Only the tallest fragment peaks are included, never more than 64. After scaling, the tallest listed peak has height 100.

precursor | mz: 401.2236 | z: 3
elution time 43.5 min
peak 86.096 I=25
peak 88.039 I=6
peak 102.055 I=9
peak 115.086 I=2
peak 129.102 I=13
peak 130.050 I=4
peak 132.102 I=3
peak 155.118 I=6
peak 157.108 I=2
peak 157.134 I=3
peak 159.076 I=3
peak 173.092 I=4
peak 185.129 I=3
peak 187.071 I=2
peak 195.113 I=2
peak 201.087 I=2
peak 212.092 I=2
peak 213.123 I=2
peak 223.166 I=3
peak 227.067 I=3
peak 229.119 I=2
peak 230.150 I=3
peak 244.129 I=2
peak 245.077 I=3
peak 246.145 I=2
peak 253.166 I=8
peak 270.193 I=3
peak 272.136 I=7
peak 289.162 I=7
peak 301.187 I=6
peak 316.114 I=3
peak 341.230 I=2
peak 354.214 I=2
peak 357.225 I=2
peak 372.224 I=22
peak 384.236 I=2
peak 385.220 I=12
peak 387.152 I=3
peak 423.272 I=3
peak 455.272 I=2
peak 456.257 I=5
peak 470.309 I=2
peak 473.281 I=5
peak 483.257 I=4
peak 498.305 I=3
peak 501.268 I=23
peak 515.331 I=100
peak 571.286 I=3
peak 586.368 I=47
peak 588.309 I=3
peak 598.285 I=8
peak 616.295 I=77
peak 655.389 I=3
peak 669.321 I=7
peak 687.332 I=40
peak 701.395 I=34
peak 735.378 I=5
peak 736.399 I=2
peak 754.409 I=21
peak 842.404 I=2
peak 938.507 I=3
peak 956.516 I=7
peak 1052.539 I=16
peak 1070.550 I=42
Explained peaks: 86.096 [L/I immonium], 88.039 [D immonium], 102.055 [E immonium], 132.102 [y1], 157.134 [AI-CO internal], 159.076 [DA-CO internal], 173.092 [TA internal], 185.129 [AI internal], 187.071 [DA internal], 201.087 [AE internal], 213.123 [b2-NH3], 227.067 [ED-H2O internal], 229.119 [y2-NH3], 230.150 [b2], 244.129 [TAA internal], 245.077 [ED internal], 246.145 [y2], 270.193 [IR internal], 301.187 [b3], 316.114 [AED internal], 341.230 [AIR internal], 354.214 [b4-H2O], 372.224 [b4], 384.236 [y3-H2O], 385.220 [y3-NH3], 387.152 [AAED internal], 455.272 [AIRN internal], 456.257 [DAIR internal], 483.257 [b5-H2O], 498.305 [y4-NH3], 501.268 [b5], 515.331 [y4], 586.368 [y5], 598.285 [b6-H2O], 616.295 [b6], 669.321 [b7-H2O], 687.332 [b7], 701.395 [y6], 938.507 [b9-H2O], 956.516 [b9]
Peptide: KTAAEDAIRNL
Posterior probability: 99%
Not ruled out: nothing close
Molecular formula: C50H88N16O18 | Precursor mass error: +2.3 ppm | Bonds covered: 8 of 10 | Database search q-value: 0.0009

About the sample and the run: Organism(s): Homo sapiens. Sample preparation did not include digestion with a protease. Run on Orbitrap Fusion.